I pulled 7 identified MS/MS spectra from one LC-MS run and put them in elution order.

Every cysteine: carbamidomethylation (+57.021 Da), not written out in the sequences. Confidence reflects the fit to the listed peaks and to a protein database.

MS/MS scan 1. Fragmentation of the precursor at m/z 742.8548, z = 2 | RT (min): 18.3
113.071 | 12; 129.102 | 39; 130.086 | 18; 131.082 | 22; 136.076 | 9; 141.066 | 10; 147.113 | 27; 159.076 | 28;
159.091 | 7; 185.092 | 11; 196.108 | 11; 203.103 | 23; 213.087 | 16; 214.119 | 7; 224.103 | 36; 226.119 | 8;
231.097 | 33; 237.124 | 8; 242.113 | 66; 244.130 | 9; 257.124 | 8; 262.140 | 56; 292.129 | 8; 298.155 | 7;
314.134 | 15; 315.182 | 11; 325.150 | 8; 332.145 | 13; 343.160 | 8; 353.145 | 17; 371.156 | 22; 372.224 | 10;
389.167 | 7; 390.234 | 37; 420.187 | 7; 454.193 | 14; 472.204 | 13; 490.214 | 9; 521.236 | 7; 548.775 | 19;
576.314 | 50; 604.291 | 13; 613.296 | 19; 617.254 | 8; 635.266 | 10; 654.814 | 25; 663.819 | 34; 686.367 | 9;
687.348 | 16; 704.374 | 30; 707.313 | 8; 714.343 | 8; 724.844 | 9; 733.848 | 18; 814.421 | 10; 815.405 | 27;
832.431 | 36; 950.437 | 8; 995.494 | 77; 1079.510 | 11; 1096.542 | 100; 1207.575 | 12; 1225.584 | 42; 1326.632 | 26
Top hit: GTTETYQQWKDK - 99%
Marked peaks:
1096.54	y(8)
995.49	y(7)
242.11	b(3)-18
262.14	y(2)
576.31	y(4)
1225.58	y(9)
129.10	y(1)-18
390.23	y(3)
832.43	y(6)
663.82	y(10)^2+
231.10	int(TE)
704.37	y(5)
159.08	b(2)
815.41	y(6)-17
147.11	y(1)
1326.63	y(10)
654.81	y(10)-18^2+
203.10	int(TT)
131.08	a(2)
371.16	b(4)-18
548.78	y(8)^2+
613.30	y(9)^2+
130.09	y(1)-17
733.85	prec-18^2+
213.09	int(TE-18)
687.35	y(5)-17
314.13	int(TTE-18)
332.15	int(TTE)
472.20	b(5)-18
604.29	y(9)-18^2+
1207.58	y(9)-18
1079.51	y(8)-17
315.18	int(WK)
185.09	int(TT-18)
141.07	b(2)-18
372.22	y(3)-18
635.27	b(6)-18
814.42	y(6)-18
490.21	b(5)
686.37	y(5)-18
136.08	Imm-Y
244.13	y(2)-18
257.12	int(QQ)
714.34	y(11)^2+
292.13	int(YQ)
389.17	b(4)
420.19	int(YQQ)
159.09	Imm-W
521.24	int(TYQQ)

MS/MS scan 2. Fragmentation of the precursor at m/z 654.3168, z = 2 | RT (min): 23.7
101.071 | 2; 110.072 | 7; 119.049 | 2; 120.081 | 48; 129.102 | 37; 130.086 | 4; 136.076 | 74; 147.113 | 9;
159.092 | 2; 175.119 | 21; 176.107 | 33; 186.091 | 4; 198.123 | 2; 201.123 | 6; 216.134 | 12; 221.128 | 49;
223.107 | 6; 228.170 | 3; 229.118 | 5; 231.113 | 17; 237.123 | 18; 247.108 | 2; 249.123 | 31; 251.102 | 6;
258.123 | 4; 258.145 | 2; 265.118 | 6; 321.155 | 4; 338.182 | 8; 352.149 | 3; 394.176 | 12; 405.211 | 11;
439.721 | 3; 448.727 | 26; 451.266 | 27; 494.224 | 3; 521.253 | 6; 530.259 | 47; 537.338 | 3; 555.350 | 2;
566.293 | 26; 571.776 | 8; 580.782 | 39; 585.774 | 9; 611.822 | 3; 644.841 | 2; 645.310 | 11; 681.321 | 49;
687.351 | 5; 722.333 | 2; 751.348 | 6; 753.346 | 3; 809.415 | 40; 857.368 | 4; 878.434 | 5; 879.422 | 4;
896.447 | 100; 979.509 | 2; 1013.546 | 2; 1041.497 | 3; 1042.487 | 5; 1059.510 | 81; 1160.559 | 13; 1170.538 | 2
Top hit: FTYSKDDIYR - 99%
Marked peaks:
896.45	y(7)
1059.51	y(8)
136.08	Imm-Y
221.13	a(2)
681.32	y(5)
120.08	Imm-F
530.26	y(8)^2+
809.42	y(6)
580.78	y(9)^2+
249.12	b(2)
451.27	y(3)
566.29	y(4)
448.73	y(7)^2+
175.12	y(1)
237.12	int(TY-28)
231.11	b(2)-18
1160.56	y(9)
216.13	int(SK)
394.18	b(3)-18
405.21	y(6)^2+
645.31	prec-18^2+
571.78	y(9)-18^2+
338.18	y(2)
251.10	int(YS)
265.12	int(TY)
521.25	y(8)-18^2+
201.12	int(DI-28)
223.11	int(YS-28)
878.43	y(7)-18
229.12	int(DI)
1042.49	y(8)-17
321.16	y(2)-17
857.37	b(7)
879.42	y(7)-17
439.72	y(7)-18^2+
1041.50	y(8)-18
494.22	int(YSKD)
352.15	int(TYS)
247.11	int(TY-18)
198.12	int(SK-18)

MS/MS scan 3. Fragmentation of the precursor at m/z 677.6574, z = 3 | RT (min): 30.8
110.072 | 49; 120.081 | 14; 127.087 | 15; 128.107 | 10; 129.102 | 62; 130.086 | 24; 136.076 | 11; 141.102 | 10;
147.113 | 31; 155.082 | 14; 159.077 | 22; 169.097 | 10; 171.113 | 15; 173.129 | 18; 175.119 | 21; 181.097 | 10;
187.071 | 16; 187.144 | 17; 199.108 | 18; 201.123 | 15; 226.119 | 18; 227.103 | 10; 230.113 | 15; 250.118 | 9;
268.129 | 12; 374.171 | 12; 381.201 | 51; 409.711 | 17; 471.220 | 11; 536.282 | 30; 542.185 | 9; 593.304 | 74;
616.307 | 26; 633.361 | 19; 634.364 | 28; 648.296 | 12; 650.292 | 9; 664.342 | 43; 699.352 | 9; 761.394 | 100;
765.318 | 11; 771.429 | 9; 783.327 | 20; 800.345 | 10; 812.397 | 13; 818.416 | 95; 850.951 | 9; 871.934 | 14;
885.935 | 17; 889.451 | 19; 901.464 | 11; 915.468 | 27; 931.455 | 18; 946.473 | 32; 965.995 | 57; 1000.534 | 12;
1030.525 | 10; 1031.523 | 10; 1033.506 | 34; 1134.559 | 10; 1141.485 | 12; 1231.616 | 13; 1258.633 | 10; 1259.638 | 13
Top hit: DASNNGIGAPTSGAGPAGPYTR - 99%
Marked peaks:
761.39	y(7)
818.42	y(8)
593.30	y(5)
381.20	y(7)^2+
664.34	y(6)
1033.51	y(11)
946.47	y(10)
536.28	y(4)
616.31	y(13)^2+
159.08	a(2)
175.12	y(1)
783.33	b(9)-17
889.45	y(9)
199.11	int(PT)
226.12	int(GAP)
409.71	y(8)^2+
187.07	b(2)
171.11	int(GI)
127.09	int(GP-28)
155.08	int(GP)
1231.62	y(13)
136.08	Imm-Y
471.22	int(PTSGAG)
141.10	int(AP-28)
169.10	int(AP)
1134.56	y(12)
181.10	int(PT-18)
542.19	b(6)-17

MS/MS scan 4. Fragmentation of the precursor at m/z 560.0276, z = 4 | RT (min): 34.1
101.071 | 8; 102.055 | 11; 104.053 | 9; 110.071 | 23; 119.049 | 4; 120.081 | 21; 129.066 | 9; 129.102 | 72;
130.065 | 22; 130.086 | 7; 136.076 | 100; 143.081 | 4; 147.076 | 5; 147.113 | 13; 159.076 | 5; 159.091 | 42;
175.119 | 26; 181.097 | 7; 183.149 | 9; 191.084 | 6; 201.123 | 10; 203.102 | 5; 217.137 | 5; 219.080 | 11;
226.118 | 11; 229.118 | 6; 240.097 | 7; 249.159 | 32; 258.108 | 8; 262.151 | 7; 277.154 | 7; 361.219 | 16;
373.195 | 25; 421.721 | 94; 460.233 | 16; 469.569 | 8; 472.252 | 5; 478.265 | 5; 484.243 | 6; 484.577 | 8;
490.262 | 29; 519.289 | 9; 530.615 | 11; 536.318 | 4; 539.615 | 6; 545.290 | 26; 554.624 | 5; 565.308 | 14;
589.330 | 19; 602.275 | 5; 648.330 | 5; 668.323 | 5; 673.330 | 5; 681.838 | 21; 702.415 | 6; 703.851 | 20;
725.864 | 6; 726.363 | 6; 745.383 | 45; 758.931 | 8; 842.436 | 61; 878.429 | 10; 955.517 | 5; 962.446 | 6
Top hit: YLDKTEQWSMLPPETKDR - 90%
Marked peaks:
136.08	Imm-Y
421.72	y(7)^2+
842.44	y(7)
745.38	y(6)
159.09	Imm-W
249.16	a(2)
175.12	y(1)
373.20	y(6)^2+
219.08	int(SM)
102.06	Imm-E
201.12	int(LD-28)
878.43	b(7)
519.29	y(4)
104.05	Imm-M
101.07	Imm-Q
258.11	int(EQ)
240.10	int(EQ-18)
277.15	b(2)
229.12	int(LD)
191.08	int(SM-28)
955.52	y(8)
478.27	y(8)^2+
668.32	int(PPETKD)
648.33	y(5)

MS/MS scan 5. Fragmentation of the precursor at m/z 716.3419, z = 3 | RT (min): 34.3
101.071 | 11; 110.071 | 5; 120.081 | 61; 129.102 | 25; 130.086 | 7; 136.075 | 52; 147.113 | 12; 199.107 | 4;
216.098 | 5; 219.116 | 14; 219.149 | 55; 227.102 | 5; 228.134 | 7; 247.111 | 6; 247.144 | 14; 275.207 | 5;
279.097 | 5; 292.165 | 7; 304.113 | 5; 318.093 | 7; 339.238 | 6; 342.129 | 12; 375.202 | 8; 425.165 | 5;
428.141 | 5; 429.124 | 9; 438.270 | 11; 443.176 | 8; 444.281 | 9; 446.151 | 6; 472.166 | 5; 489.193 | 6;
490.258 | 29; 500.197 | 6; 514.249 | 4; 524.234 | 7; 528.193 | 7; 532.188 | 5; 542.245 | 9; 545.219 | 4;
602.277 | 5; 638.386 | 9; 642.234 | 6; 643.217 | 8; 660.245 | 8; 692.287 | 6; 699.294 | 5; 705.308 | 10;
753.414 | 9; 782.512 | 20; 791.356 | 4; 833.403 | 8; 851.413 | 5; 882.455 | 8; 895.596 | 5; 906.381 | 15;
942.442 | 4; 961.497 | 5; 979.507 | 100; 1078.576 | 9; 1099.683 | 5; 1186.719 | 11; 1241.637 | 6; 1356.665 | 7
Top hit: FVQSDDVDYVPEDTVYKK - 99%
Marked peaks:
979.51	y(8)
120.08	Imm-F
219.15	a(2)
136.08	Imm-Y
490.26	y(8)^2+
129.10	y(1)-18
906.38	b(8)
247.14	b(2)
147.11	y(1)
342.13	int(PED)
101.07	Imm-Q
438.27	y(3)
705.31	int(PEDTVY)
1078.58	y(9)
753.41	y(6)
542.25	int(PEDTV)
638.39	y(5)
375.20	b(3)
882.46	y(7)
443.18	int(PEDT)
318.09	int(SDD)
130.09	y(1)-17
228.13	int(VQ)
1356.67	y(11)
292.17	int(YK)
1241.64	y(10)
446.15	int(QSDD)
692.29	b(6)
216.10	int(QS)
961.50	y(8)-18
279.10	int(DY)
227.10	int(PE)
275.21	y(2)
199.11	int(PE-28)
791.36	b(7)
Likely interfering peptide: M(+15.99)VSGFIPLKPTVK (2+), giving b(2) 247.11, y(4) 444.28, y(7) 782.51, y(8) 895.60, y(10) 1099.68, y(11) 1186.72

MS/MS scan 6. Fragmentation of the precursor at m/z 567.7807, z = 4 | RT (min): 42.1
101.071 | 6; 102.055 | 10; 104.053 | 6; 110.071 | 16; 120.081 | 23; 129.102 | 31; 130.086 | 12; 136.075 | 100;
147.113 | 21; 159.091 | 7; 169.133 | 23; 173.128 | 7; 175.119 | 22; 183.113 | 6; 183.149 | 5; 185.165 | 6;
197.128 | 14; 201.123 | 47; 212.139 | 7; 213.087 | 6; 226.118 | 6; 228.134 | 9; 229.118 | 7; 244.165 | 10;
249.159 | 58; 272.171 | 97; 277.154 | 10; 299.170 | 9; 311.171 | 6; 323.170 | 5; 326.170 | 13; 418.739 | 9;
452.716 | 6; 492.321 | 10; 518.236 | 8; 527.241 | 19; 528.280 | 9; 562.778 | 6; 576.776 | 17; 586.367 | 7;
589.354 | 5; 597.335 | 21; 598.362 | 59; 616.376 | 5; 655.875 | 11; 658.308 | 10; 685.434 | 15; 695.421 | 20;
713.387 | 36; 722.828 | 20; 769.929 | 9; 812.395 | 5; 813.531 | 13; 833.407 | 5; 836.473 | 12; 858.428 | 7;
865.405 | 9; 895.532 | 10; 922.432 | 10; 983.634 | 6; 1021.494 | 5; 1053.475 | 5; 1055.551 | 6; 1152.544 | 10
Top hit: EGALHREEMVYELNPLDPR - 90%
Marked peaks:
136.08	Imm-Y
272.17	y(2)
175.12	y(1)
597.34	y(5)
722.83	b(12)^2+
527.24	b(9)^2+
576.78	b(10)^2+
110.07	Imm-H
326.17	int(PLD)
102.06	a(1)
1152.54	b(10)
922.43	b(8)
658.31	b(11)^2+
299.17	y(5)^2+
518.24	b(9)-18^2+
452.72	b(8)-18^2+
104.05	Imm-M
1053.48	b(9)

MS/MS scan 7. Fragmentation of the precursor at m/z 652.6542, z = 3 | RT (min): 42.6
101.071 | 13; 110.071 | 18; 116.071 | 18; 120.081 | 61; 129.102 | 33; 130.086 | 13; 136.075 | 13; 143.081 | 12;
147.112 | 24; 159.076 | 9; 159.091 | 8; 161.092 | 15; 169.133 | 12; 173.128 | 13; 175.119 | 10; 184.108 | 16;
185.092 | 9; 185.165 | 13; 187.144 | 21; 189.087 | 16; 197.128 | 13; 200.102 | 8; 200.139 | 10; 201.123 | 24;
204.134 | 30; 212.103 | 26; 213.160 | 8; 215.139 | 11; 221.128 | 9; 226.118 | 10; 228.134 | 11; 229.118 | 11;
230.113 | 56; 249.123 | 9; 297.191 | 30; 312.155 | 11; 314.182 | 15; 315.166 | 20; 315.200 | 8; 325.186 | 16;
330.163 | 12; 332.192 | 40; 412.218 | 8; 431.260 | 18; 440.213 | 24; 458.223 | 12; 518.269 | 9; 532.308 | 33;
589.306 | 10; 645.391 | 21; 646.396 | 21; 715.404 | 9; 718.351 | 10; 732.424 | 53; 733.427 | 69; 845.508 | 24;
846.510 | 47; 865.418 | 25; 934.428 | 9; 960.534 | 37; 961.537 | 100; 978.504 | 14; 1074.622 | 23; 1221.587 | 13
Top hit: STFTVAQNELFEAHYAK - 99%
Marked peaks:
120.08	Imm-F
129.10	y(1)-18
865.42	y(7)
147.11	y(1)
201.12	y(2)-17
110.07	Imm-H
189.09	b(2)
161.09	a(2)
978.50	y(8)
130.09	y(1)-17
101.07	Imm-Q
1221.59	y(10)
136.08	Imm-Y
200.14	y(2)-18
718.35	y(6)
589.31	y(5)
518.27	y(4)

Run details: Digestion: trypsin. Instrument = Q Exactive HF-X.